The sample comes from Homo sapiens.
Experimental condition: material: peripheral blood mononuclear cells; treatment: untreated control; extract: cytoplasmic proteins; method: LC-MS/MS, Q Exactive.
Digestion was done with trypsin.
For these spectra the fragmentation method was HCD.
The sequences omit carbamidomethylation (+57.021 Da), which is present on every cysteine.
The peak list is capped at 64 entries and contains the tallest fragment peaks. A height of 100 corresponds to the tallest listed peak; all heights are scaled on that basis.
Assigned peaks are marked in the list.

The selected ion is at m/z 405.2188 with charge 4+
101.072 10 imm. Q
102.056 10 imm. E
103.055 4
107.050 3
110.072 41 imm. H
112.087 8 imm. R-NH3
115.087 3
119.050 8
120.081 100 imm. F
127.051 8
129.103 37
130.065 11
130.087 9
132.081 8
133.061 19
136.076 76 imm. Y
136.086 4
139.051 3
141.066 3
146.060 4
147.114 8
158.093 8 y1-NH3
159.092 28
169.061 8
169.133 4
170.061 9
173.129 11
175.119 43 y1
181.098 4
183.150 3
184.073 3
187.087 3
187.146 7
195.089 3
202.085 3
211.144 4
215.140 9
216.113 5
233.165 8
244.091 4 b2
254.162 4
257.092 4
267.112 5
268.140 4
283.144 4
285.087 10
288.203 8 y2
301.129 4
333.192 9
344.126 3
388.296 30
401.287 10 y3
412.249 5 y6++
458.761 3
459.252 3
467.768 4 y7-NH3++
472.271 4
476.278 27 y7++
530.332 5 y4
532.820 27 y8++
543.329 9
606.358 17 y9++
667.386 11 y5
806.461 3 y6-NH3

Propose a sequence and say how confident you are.
- DQYFLQRHELLR (confidence 0.99)

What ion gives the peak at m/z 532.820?
m/z 532.820 is labelled y8++, which refers to the last 8 residues (LQRHELLR), charge 2+.